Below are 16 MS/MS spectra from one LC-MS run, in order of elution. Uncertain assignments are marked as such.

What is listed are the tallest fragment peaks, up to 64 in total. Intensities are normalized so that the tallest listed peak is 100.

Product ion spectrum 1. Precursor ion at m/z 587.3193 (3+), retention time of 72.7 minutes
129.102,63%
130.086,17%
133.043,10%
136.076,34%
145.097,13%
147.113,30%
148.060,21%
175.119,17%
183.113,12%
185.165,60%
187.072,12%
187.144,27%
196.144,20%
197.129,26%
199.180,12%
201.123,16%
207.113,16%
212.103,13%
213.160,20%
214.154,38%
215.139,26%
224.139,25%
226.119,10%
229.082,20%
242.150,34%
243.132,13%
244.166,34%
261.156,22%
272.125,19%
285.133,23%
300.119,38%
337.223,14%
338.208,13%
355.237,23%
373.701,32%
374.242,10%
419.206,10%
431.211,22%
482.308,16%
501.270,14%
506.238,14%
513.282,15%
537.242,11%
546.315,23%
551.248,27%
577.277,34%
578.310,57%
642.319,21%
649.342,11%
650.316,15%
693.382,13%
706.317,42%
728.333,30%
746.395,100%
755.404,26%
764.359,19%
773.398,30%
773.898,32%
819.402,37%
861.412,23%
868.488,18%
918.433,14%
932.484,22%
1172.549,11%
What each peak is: y1 = 147.11, y2 = 261.16, y3 = 374.24, y12(2+) = 693.38, y13(2+) = 773.40, b2 = 213.16, b10 = 1172.55, y1-18 = 129.10, y1-17 = 130.09, a2 = 185.17, imm. C(cam) = 133.04, y13(2+) isotope = 773.90
Sequence: VLC[Carbamidomethyl]ARPNTMELVINK selected as M+2 (very likely)
Taxon: Nematostella vectensis

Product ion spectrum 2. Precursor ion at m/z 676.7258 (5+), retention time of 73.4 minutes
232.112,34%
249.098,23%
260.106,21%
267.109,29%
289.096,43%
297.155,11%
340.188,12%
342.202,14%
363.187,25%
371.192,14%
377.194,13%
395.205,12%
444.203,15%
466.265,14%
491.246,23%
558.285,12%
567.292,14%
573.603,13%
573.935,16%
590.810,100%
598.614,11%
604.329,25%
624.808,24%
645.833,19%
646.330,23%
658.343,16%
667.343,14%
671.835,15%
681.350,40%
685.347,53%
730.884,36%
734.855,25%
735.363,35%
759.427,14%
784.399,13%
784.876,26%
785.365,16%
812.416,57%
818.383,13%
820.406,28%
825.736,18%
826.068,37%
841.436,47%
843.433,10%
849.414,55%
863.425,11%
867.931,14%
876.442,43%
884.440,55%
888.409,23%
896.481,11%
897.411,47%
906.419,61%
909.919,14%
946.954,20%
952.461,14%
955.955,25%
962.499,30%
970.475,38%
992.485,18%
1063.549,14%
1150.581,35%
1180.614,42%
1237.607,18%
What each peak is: y3 = 444.20, y6 = 685.35, y8 = 841.44, y9 = 970.48, y11 = 1180.61, y11(2+) = 590.81, y13(2+) = 734.86, y16(2+) = 863.43, y22(3+) = 785.37, b2 = 267.11, b3 = 395.21, b17(2+) = 906.42, b18(2+) = 955.96, y9-18 = 952.46, y12-18(2+) = 645.83, y12-17(2+) = 646.33, b2-18 = 249.10, b3-18 = 377.19, b15-18(2+) = 818.38, b17-18(2+) = 897.41, b18-18(2+) = 946.95, internal-PLE = 340.19, y13(2+) isotope = 735.36
Sequence: EHKPAAMFITHSESSTGVC[Carbamidomethyl]QPLEGVGALC[Carbamidomethyl]HK selected as M+1 (very likely)
Taxon: Nematostella vectensis

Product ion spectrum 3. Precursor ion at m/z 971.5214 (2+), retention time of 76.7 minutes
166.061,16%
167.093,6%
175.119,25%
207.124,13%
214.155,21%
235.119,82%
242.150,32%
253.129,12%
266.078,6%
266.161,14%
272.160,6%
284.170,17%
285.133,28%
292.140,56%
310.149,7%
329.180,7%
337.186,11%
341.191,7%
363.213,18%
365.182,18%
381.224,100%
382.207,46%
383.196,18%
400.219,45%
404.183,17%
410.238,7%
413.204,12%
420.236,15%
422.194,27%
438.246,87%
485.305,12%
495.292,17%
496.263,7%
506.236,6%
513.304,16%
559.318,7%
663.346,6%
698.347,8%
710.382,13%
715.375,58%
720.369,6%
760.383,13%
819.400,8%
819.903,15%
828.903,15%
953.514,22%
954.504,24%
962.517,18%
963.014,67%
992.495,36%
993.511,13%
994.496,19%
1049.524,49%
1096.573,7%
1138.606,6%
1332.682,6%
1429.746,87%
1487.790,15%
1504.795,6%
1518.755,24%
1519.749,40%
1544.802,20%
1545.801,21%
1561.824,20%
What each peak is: y2 = 284.17, y3 = 381.22, y6 = 710.38, y10 = 1138.61, y11 = 1332.68, y12 = 1429.75, y12(2+) = 715.38, b2 = 242.15, b3 = 329.18, b4 = 400.22, b5 = 513.30, b14 = 1561.82, y2-18 = 266.16, y3-18 = 363.21, b4-18 = 382.21, b4-17 = 383.20, b5-18 = 495.29, b14-17 = 1544.80, a2 = 214.16, a5 = 485.31, prec-18(2+) = 962.52, prec-17(2+) = 963.01, internal-PH-28 = 207.12, internal-PH = 235.12, internal-LSA = 272.16, internal-PH[Carbamidomethyl] = 292.14, internal-PH[Carbamidomethyl]VD = 506.24, internal-PH[Carbamidomethyl]VDTI = 720.37, b14-17 isotope = 1545.80
Sequence: QLSAIPH[Carbamidomethyl]VDTITIDPHK (likely)

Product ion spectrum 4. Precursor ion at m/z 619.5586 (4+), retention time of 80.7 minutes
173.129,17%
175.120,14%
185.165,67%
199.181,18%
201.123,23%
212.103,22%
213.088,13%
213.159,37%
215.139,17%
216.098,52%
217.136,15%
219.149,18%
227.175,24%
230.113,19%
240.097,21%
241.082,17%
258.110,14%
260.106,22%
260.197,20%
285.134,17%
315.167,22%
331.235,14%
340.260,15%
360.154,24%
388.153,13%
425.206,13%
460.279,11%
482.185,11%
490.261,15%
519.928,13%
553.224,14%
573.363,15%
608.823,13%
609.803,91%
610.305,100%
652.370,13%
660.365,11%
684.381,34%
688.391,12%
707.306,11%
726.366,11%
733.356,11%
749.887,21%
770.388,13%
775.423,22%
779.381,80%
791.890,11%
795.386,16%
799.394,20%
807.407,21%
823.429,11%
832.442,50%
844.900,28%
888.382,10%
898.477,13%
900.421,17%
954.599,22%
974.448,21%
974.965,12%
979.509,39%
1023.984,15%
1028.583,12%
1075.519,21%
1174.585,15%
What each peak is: y3 = 425.21, y5 = 652.37, y10(2+) = 608.82, y13(2+) = 779.38, y13(3+) = 519.93, y14(2+) = 844.90, y16(2+) = 974.45, y17(2+) = 1023.98, b2 = 213.16, y13-18(2+) = 770.39, b8-17 = 900.42, a2 = 185.17, internal-SQV = 315.17
Sequence: VLSQVMQMPEDHQALDKVYDK selected as M+1 (very likely)

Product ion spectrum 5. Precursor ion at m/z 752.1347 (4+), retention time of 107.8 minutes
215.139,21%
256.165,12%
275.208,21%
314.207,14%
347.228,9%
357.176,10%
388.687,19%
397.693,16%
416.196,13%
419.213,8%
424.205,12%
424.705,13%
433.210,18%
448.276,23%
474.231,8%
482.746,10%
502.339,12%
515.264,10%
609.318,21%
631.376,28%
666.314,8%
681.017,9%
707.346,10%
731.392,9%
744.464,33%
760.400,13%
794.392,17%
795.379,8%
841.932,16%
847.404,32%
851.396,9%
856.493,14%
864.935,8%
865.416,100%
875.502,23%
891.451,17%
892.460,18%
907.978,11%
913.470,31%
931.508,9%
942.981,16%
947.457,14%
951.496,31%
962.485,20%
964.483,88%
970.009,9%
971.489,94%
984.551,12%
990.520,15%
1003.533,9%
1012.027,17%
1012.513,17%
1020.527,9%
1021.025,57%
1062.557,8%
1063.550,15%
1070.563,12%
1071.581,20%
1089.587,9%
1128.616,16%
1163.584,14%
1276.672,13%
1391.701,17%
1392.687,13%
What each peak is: y2 = 275.21, y4 = 502.34, y5 = 631.38, y6 = 744.46, y7 = 875.50, y9 = 1163.58, y10 = 1276.67, y11 = 1391.70, y12(2+) = 760.40, y13(2+) = 841.93, y14(2+) = 892.46, y15(2+) = 942.98, y16(2+) = 971.49, y17(2+) = 1021.03, y17(3+) = 681.02, y18(2+) = 1070.56, b6 = 707.35, b7(2+) = 397.69, b8 = 865.42, b8(2+) = 433.21, b9 = 964.48, b9(2+) = 482.75, b10 = 1063.55, b16(2+) = 864.94, y16-18(2+) = 962.49, y17-18(2+) = 1012.03, y17-17(2+) = 1012.51, b7-18(2+) = 388.69, b8-18 = 847.40, b8-18(2+) = 424.21, b9-17 = 947.46, b9-17(2+) = 474.23, a3 = 314.21, internal-VVG = 256.17, internal-IEN = 357.18, b8-18(2+) isotope = 424.71
Sequence: LLDHNNSAVVGTTYKDLC[Carbamidomethyl]QMIENIKK selected as M+1 (near certain)
Taxon: Nematostella vectensis

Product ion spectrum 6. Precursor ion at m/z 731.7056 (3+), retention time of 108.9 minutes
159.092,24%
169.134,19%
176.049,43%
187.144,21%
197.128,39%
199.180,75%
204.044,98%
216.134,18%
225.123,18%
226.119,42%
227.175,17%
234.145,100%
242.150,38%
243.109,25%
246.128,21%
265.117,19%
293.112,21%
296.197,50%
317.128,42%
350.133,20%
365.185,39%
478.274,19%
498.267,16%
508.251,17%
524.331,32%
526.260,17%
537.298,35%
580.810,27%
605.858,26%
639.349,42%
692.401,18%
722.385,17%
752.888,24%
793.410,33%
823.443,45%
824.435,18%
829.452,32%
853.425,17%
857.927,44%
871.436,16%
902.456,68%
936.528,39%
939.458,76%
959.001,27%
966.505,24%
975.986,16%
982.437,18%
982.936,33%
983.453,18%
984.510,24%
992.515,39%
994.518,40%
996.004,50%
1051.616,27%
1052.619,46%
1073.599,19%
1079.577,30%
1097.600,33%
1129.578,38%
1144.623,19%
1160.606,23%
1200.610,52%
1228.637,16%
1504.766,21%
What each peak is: y12 = 1504.77, y12(2+) = 752.89, y15(2+) = 902.46, y16(2+) = 975.99, b2 = 242.15, b2-17 = 225.12, b9-18 = 994.52
Sequence: LQFGNQPQVYNHFLDIMK selected as M+1 (toss-up)

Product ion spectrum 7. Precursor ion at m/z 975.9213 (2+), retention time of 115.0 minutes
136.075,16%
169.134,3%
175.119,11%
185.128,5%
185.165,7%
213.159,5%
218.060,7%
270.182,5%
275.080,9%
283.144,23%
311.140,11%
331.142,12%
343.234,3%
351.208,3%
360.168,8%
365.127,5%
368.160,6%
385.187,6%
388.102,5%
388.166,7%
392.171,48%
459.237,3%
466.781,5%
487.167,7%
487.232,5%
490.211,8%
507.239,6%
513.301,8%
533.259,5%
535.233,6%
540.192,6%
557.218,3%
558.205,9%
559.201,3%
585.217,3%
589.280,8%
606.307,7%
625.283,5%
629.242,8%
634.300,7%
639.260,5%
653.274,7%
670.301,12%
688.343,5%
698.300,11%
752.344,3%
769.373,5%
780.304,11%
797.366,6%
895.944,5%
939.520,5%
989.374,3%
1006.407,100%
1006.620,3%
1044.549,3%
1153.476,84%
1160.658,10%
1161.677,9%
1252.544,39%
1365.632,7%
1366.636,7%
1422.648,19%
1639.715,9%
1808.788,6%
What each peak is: y1 = 175.12, y3 = 392.17, y6 = 780.30, y8 = 1006.41, y9 = 1153.48, y10 = 1252.54, y11 = 1365.63, y12 = 1422.65, y14 = 1639.72, b2 = 311.14, b3 = 368.16, b5 = 585.22, b6 = 698.30, b7 = 797.37, y8-17 = 989.37, a2 = 283.14, a5 = 557.22, a6 = 670.30, a7 = 769.37, internal-LV-28 = 185.17, internal-LV = 213.16, internal-GC[Carbamidomethyl] = 218.06, internal-GLV = 270.18, internal-GC[Carbamidomethyl]G = 275.08, internal-C[Carbamidomethyl]GL = 331.14, internal-FGC[Carbamidomethyl] = 365.13, internal-GC[Carbamidomethyl]GL = 388.17, imm. Y = 136.08, y11 isotope = 1366.64
Sequence: YFGC[Carbamidomethyl]GLVFPEC[Carbamidomethyl]LDGC[Carbamidomethyl]R selected as M+1 (near certain)
Taxon: Nematostella vectensis

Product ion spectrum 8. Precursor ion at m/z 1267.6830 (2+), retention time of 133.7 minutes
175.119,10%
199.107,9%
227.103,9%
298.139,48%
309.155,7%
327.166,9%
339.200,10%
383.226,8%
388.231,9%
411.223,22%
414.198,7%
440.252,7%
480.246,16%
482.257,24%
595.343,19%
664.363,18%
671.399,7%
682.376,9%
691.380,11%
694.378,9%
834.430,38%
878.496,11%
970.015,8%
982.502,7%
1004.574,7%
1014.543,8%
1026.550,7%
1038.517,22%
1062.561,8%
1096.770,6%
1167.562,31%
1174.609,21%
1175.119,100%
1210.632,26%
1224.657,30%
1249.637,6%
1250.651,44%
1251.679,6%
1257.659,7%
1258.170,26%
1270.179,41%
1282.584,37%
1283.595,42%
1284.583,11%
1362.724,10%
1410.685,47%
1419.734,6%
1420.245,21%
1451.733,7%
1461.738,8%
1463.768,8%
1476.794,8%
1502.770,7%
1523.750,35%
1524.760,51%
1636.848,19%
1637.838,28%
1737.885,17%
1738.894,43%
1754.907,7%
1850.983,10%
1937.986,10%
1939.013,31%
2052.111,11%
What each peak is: y1 = 175.12, y4 = 388.23, y8 = 834.43, y10 = 1038.52, y11 = 1167.56, y12 = 1282.58, y13 = 1410.69, y14 = 1523.75, y15 = 1636.85, y16 = 1737.89, y17 = 1850.98, y18 = 1937.99, y22(2+) = 1174.61, b4 = 411.22, b5 = 482.26, b6 = 595.34, b7 = 682.38, b7-18 = 664.36, b9-18 = 878.50, a4 = 383.23, prec-18(2+) = 1257.66, prec-17(2+) = 1258.17, internal-APE = 298.14, y22(2+) isotope = 1175.12, y12 isotope = 1283.60, y14 isotope = 1524.76, y15 isotope = 1637.84, y16 isotope = 1738.89
Sequence: IAPEALSLTILKDEGFPFMAGGVR selected as M+2 (near certain)

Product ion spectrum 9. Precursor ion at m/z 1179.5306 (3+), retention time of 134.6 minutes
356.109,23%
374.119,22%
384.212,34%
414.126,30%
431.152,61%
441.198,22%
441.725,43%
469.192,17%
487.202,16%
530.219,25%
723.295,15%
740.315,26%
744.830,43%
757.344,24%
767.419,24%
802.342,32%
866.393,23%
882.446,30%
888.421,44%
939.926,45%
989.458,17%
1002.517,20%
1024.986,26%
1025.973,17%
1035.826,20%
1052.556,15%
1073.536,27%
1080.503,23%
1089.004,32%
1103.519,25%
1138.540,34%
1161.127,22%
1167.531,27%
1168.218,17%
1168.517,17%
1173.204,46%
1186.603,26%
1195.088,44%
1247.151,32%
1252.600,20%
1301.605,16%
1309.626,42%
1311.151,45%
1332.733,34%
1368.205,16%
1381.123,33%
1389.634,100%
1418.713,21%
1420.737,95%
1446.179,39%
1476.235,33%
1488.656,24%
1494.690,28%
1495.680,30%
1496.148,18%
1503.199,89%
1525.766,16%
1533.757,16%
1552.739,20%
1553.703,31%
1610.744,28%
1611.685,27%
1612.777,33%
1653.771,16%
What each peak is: y6 = 767.42, y6(2+) = 384.21, y7 = 882.45, y7(2+) = 441.73, y12 = 1488.66, y12(2+) = 744.83, y13(2+) = 802.34, y14(2+) = 866.39, y15(2+) = 939.93, y16(2+) = 989.46, y17(2+) = 1024.99, y18(2+) = 1089.00, y19(2+) = 1138.54, y20(2+) = 1195.09, y21(2+) = 1252.60, y22(2+) = 1309.63, y23(2+) = 1389.63, y24(2+) = 1446.18, y25(2+) = 1503.20, y26(2+) = 1552.74, y28(2+) = 1653.77, b4 = 431.15, b5 = 530.22, b7 = 757.34, y23-17(2+) = 1381.12, y25-17(2+) = 1494.69, b4-17 = 414.13, b7-17 = 740.32, prec-17(3+) = 1173.20
Sequence: NNSDVNLC[Carbamidomethyl]NDLVQAVFKDLC[Carbamidomethyl]MSDDRVSSYR selected as M+2 (very likely)
Taxon: Nematostella vectensis

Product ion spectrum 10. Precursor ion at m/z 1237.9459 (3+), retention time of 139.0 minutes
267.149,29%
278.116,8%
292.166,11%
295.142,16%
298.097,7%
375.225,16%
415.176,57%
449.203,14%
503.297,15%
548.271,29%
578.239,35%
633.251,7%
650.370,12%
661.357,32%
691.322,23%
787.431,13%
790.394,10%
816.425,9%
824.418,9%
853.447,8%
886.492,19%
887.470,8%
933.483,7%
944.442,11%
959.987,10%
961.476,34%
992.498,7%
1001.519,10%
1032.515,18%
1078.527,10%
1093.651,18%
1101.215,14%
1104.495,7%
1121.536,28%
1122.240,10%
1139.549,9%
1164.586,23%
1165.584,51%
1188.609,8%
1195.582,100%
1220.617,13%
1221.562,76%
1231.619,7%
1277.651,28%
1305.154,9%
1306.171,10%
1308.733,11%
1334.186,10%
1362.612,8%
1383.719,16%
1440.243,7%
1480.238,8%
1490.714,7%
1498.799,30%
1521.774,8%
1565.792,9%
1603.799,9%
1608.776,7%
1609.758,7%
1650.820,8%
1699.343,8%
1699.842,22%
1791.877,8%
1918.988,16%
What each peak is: y4 = 503.30, y5 = 650.37, y6 = 787.43, y7 = 886.49, y8 = 1001.52, y9 = 1164.59, y10 = 1277.65, y16 = 1918.99, y16(2+) = 959.99, y20(2+) = 1220.62, y22(2+) = 1334.19, y23(2+) = 1383.72, y24(2+) = 1440.24, y25(2+) = 1521.77, y28(3+) = 1101.22, b2 = 295.14, b15 = 1791.88, y29-18(2+) = 1699.34, y29-17(2+) = 1699.84, b10-17 = 1139.55, a2 = 267.15, prec-17(3+) = 1231.62, y9 isotope = 1165.58
Sequence: FFNGDSYIVLNTYKEPSTENLLYDVHFWIGK selected as M+2 (likely); else FFN[Deamidated]GDSYIVLNTYKEPSTENLLYDVHFWIGK selected as M+1 (long shot)
Taxon: Nematostella vectensis

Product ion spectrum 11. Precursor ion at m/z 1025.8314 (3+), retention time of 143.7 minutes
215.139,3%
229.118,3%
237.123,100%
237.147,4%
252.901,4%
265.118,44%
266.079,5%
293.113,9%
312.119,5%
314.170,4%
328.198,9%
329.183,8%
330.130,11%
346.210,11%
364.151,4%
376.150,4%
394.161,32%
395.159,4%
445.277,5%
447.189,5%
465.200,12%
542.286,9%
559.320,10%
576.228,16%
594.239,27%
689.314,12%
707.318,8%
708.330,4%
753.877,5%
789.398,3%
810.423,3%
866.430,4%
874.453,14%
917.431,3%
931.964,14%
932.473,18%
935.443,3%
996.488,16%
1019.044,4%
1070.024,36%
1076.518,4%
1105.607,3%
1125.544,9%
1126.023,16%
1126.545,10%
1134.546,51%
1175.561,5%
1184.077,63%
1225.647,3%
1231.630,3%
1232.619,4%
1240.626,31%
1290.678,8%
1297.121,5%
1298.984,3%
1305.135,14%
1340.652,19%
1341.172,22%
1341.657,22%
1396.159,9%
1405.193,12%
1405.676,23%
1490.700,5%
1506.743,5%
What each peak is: y3 = 346.21, y4 = 445.28, y5 = 559.32, y11 = 1290.68, y13 = 1506.74, y13(2+) = 753.88, y14(2+) = 810.42, y15(2+) = 874.45, y16(2+) = 931.96, y17(2+) = 996.49, y18(2+) = 1070.02, y19(2+) = 1134.55, y20(2+) = 1184.08, y21(2+) = 1240.63, y22(2+) = 1305.14, y23(2+) = 1340.65, y24(2+) = 1405.19, b2 = 265.12, b3 = 394.16, b4 = 465.20, b5 = 594.24, b6 = 707.32, b8 = 935.44, y3-17 = 329.18, y5-17 = 542.29, y6-17(2+) = 328.20, y19-18(2+) = 1125.54, y19-17(2+) = 1126.02, y20-17(2+) = 1175.56, y21-18(2+) = 1231.63, y24-18(2+) = 1396.16, b3-18 = 376.15, b4-18 = 447.19, b5-18 = 576.23, b6-18 = 689.31, b8-18 = 917.43, a2 = 237.12, internal-VE = 229.12, internal-YE = 293.11, internal-EAE-18 = 312.12, internal-AEI = 314.17, internal-EAE = 330.13, internal-YEA = 364.15, y16(2+) isotope = 932.47
Sequence: TYEAEIVEFEDQLSEGEREFLNVQAK selected as M+2 (near certain)
Taxon: Nematostella vectensis

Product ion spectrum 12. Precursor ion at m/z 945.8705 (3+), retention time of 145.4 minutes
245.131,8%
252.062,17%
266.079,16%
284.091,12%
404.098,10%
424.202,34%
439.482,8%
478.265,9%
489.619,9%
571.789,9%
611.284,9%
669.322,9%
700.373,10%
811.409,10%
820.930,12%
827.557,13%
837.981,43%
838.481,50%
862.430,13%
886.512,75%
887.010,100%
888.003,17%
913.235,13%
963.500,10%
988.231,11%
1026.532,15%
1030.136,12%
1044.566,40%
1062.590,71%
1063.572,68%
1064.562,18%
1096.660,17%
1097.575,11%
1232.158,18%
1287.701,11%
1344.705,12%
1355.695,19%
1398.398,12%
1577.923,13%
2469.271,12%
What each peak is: y7 = 827.56, y15 = 1577.92, y16(2+) = 837.98, y17(2+) = 886.51, b9 = 963.50, b10 = 1062.59, b25(2+) = 1287.70, b5-17 = 478.27, b10-18 = 1044.57, y16(2+) isotope = 838.48, y17(2+) isotope = 887.01
Sequence: LGPNLVMHTVPPPASGAVMHLLLDILK selected as M+2 (toss-up)

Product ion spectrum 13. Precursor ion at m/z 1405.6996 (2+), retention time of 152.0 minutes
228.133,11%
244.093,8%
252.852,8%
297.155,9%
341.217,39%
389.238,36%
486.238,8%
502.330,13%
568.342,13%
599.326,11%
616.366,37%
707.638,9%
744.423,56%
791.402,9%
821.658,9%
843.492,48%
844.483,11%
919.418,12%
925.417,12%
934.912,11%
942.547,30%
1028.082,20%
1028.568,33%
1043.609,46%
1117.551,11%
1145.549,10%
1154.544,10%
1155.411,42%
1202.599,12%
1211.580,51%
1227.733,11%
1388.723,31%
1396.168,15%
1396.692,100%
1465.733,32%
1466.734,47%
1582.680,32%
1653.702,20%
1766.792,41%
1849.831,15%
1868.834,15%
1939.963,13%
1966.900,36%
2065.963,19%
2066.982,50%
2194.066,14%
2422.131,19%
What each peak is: y3 = 389.24, y4 = 502.33, y5 = 616.37, y6 = 744.42, y7 = 843.49, y8 = 942.55, y9 = 1043.61, y11 = 1227.73, y18(2+) = 1028.08, b10 = 1155.41, b14 = 1582.68, b15 = 1653.70, b16 = 1766.79, b18 = 1966.90, b19 = 2065.96, b20 = 2194.07, b21(2+) = 1154.54, b17-18 = 1849.83, b17-18(2+) = 925.42, b21-18(2+) = 1145.55, prec-18(2+) = 1396.17, prec-17(2+) = 1396.69, internal-IN = 228.13, internal-NLL = 341.22, b19 isotope = 2066.98
Sequence: GMGFC[Carbamidomethyl]SDREDINSLALTVVQNLLEK selected as M+1 (very likely)
Taxon: Nematostella vectensis

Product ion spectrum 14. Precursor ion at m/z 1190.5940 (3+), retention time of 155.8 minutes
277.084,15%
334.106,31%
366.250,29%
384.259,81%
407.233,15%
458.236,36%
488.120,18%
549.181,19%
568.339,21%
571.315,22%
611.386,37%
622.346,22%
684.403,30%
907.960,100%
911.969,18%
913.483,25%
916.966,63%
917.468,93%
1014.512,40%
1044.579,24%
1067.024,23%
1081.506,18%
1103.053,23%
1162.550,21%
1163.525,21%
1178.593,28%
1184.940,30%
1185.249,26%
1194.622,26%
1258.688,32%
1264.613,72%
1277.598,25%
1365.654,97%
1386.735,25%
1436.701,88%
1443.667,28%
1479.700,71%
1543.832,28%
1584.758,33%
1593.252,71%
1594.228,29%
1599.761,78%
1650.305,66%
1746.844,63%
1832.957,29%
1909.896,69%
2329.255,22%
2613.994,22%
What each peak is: y4 = 458.24, y5 = 571.32, y6 = 684.40, y8 = 913.48, y9 = 1014.51, y11 = 1264.61, y12 = 1365.65, y13 = 1436.70, y14 = 1599.76, y15 = 1746.84, y16 = 1909.90, y24(2+) = 1443.67, b4 = 384.26, b6 = 611.39, b8(2+) = 407.23, b11 = 1194.62, b4-18 = 366.25
Sequence: AAKLNIAMSFFVDHLYFYATSYTNDILGPER selected as M+2 (very likely)

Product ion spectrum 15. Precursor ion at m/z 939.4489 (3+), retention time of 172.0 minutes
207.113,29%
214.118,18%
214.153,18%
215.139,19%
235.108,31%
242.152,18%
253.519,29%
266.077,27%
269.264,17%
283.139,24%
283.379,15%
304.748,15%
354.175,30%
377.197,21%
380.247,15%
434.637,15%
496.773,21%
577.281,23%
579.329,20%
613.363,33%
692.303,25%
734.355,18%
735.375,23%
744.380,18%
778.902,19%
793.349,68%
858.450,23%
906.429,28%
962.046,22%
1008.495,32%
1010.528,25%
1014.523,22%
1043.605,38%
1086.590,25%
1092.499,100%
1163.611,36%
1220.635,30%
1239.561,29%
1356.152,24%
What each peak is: y3 = 377.20, y5 = 577.28, y6 = 692.30, y7 = 793.35, y8 = 906.43, y10 = 1092.50, y11 = 1239.56, b2 = 235.11, a2 = 207.11
Sequence: SFYTASLIYDTLAQFGELTDEAAMR selected as M+3 (likely); else SFYTASLIYDTLAQ[Deamidated]FGELTDEAAMR selected as M+2 (long shot)
Taxon: Nematostella vectensis

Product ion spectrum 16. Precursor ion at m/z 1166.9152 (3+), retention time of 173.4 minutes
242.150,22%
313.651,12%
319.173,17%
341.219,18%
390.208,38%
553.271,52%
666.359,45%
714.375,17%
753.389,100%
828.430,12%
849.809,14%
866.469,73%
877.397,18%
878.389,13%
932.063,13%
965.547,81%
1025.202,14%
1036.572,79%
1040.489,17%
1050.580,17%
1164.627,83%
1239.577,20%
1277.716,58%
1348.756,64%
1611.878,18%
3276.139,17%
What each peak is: y3 = 319.17, y4 = 390.21, y5 = 553.27, y6 = 666.36, y7 = 753.39, y8 = 866.47, y9 = 965.55, y10 = 1036.57, y11 = 1164.63, y12 = 1277.72, y13 = 1348.76, b10 = 1239.58, internal-QI = 242.15
Sequence: EKMTQIMFETFNSPAMYVAIQAVLSLYASGR selected as M+2 (likely); else EKMTQIMFETFN[Deamidated]SPAMYVAIQAVLSLYASGR selected as M+1 (long shot)

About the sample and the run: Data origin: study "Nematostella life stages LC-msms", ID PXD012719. The sample material stems from Nematostella vectensis. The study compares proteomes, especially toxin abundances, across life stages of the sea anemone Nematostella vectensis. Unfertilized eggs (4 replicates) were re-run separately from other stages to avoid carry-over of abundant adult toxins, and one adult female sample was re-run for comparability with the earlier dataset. Proteolysis: trypsin. Fragmentation was carried out by HCD, with Q Exactive as the instrument.